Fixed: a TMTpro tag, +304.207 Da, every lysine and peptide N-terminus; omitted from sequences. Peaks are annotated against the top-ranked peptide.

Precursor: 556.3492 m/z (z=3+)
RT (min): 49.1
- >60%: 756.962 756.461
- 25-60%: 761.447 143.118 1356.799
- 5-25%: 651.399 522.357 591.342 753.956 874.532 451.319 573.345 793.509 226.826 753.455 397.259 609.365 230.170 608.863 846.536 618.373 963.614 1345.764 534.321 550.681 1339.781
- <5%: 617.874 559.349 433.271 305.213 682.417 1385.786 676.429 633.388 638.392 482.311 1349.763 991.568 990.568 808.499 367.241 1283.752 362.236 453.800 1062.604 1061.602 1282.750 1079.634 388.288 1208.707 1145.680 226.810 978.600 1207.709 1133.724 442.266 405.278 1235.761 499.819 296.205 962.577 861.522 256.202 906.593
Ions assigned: y1 at 451.319, y6 at 963.614, b2 at 534.321, b1 at 433.271, intact tag at 305.213, b3 at 633.388, y6^2+ at 482.311, y8 at 1133.724, a1 at 405.278
Likeliest peptide: QTVAQTGLLK
Confidence: leaning
Observed mass: 1666.026 Da

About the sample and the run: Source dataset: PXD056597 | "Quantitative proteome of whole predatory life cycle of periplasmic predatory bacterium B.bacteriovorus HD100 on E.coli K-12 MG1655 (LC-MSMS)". Sample species: Bdellovibrio bacteriovorus HD100. The sample: strain: HD100 and K-12 MG1655; material: cell pellet; genotype: wild type; medium: Ca/HEPES buffer. Cleavage enzyme: trypsin. Instrument = Orbitrap Fusion Lumos.